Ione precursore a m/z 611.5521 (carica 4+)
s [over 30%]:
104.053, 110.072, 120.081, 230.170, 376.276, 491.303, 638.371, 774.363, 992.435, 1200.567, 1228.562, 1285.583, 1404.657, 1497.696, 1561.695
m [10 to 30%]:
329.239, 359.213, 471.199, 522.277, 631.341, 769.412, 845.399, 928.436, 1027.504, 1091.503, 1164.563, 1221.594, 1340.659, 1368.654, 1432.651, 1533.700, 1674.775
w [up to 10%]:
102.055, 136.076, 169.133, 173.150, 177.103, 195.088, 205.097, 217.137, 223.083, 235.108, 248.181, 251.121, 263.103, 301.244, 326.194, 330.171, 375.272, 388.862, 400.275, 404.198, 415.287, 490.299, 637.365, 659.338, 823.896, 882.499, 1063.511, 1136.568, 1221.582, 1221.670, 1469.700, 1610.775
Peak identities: 376.276: y(1), 491.303: y(2), 638.371: y(3), 769.412: y(4), 882.499: y(5), 359.213: b(1), 522.277: b(2), 659.338: b(3), 330.171: b(3)²⁺, 774.363: b(4), 845.399: b(5), 992.435: b(6), 1091.503: b(7), 1228.562: b(8), 1285.583: b(9), 1432.651: b(10), 1561.695: b(11), 1674.775: b(12), 928.436: b(6)-CH4SO, 1027.504: b(7)-CH4SO, 1164.563: b(8)-CH4SO, 1221.582: b(9)-CH4SO, 1368.654: b(10)-CH4SO, 1497.696: b(11)-CH4SO, 1610.775: b(12)-CH4SO, 631.341: a(3), 1063.511: a(7), 1200.567: a(8), 1404.657: a(10), 1533.700: a(11), 177.103: internal GF-CO, 195.088: internal HG, 205.097: internal GF, 235.108: internal FD-CO, 263.103: internal FD, 471.199: internal HGFE, 102.055: Imm-E, 104.053: Imm-M, 110.072: Imm-H, 120.081: Imm-F, 136.076: Imm-Y, 230.170: cleaved tag
Possible peptides:
* (tmt)-EYHDAM(ox)VHGFELMFDK(tmt), probability 0.85
* (tmt)-EYHDSMVHGFELMFDK(tmt), probability 0.15
More than one sequence is compatible with the scan.
Calculated mass: 2442.1754 Da
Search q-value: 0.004
Residues whose order the peaks leave open: none

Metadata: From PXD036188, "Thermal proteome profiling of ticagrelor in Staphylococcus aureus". The sample derives from Staphylococcus aureus. The peptides result from digestion with trypsin. The spectra were recorded on Q Exactive.